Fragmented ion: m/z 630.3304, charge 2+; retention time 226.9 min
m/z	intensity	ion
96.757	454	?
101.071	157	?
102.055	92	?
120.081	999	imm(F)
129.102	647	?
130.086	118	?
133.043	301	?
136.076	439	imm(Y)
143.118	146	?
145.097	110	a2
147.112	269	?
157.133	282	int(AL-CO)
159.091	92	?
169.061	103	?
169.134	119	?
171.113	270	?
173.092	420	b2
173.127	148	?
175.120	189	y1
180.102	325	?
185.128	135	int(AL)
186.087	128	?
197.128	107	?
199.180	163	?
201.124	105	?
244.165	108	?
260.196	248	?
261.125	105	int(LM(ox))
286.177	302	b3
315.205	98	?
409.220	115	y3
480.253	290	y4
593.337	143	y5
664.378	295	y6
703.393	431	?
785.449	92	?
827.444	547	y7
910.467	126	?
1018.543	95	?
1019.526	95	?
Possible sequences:
1) TALM(ox)YALAFSR - 90%
Share of listed intensity explained: 46%
Cleavages seen: 8 of 10
Residues the ladder does not order: T1-A2, F9-S10

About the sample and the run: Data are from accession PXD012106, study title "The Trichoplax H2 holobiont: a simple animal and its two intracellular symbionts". The sample was obtained from Trichoplax sp. H2. Sample conditions: material: whole animals. The peptides result from digestion with trypsin. These are HCD spectra acquired on Q Exactive.